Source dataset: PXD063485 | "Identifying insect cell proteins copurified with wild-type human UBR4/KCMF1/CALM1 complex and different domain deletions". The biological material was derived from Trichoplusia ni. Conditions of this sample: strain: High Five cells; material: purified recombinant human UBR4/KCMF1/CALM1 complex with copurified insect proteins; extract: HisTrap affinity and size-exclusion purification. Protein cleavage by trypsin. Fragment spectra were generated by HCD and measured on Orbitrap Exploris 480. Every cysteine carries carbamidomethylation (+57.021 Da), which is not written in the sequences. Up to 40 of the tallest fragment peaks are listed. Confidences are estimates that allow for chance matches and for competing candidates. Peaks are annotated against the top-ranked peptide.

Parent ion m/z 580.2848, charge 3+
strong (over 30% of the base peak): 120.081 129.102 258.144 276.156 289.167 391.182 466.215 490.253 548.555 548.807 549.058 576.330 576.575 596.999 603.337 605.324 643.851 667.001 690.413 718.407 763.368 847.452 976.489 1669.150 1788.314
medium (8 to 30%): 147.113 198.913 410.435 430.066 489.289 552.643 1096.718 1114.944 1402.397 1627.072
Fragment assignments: 147.113 is y_1, 276.156 is y_2, 391.182 is y_3, 490.253 is y_4, 603.337 is y_5, 763.368 is y_6, 605.324 is b_5, 718.407 is b_6, 847.452 is b_7, 976.489 is b_8, 129.102 is y_1-H2O, 258.144 is y_2-H2O, 690.413 is a_6, 120.081 is imm. F
Possible peptides:
1. FVRAMLEECLVDEK, high
Chemical formula: C75H123N19O24S2
Precursor error: -6.0 ppm
Matched intensity: 45%
Protein's organism: Trichoplusia ni
Measured neutral mass: 1737.833 Da